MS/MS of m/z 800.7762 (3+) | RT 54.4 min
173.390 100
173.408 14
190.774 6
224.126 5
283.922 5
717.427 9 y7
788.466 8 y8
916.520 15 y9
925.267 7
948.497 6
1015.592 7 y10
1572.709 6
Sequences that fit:
  EANSLFATLPIEVVQAATVTLGR (low)
Measured neutral mass: 2399.307 Da

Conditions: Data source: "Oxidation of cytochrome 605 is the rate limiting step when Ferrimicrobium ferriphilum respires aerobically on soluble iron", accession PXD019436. Derived from Ferrimicrobium acidiphilum DSM 19497. Sample conditions: run type: fraction series; strain: DSM 19497; material: cells; fraction: basic reverse phase fraction 06. Digestion of the proteins employed trypsin. Fragmentation by HCD; spectra measured on Orbitrap Fusion.